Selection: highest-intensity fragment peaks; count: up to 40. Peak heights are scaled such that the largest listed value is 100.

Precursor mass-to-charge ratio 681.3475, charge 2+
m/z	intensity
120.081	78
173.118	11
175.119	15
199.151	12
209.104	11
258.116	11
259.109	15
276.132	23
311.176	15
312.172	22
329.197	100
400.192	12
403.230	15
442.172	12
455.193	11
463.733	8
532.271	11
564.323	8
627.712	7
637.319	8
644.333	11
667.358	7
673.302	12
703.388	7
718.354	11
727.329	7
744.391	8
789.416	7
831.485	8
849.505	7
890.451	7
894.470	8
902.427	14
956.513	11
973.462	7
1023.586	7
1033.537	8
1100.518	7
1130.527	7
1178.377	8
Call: GAFLANGSLSDPGR
Confidence: 99%
Competing matches: none in contention
Calculated mass: 1360.6735 Da
Cleavages seen: 7 of 13
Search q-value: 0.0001
Protein match: Probable cell division protein WhiA (whiA, Q8NQ58)
Position in protein: 132-145
Taxon: Corynebacterium glutamicum
Order not fixed by the main ion series: G1-F3, N6-S8, L9-D11
Explained peaks:
120.081	78	immonium F
173.118	11	unknown
175.119	15	y1
199.151	12	unknown
209.104	11	unknown
258.116	11	unknown
259.109	15	unknown
276.132	23	b3
311.176	15	unknown
312.172	22	y3-NH3
329.197	100	y3
400.192	12	unknown
403.230	15	AFLA internal
442.172	12	unknown
455.193	11	unknown
463.733	8	unknown
532.271	11	unknown
564.323	8	unknown
627.712	7	unknown
637.319	8	unknown
644.333	11	y6
667.358	7	unknown
673.302	12	unknown
703.388	7	unknown
718.354	11	b8
727.329	7	unknown
744.391	8	unknown
789.416	7	unknown
831.485	8	unknown
849.505	7	unknown
890.451	7	unknown
894.470	8	unknown
902.427	14	y9
956.513	11	unknown
973.462	7	y10
1023.586	7	unknown
1033.537	8	unknown
1100.518	7	unknown
1130.527	7	b12
1178.377	8	unknown

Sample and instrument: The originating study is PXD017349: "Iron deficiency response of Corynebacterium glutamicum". The specimen is from Corynebacterium glutamicum ATCC 13032. Cells disrupted by bead beating; soluble proteins digested in solution with trypsin; ultrafiltered through a 10 kDa filter; nanoLC-MS/MS shotgun (DDA) and SWATH-MS on a TripleTOF 6600. Recorded for this sample: strain: ATCC 13032; genotype: wild type; material: cells; medium: glucose minimal medium; time: late exponential phase; treatment: regular iron; dose: 36 µM iron. Digestion enzyme: trypsin. The instrument used was TripleTOF 6600.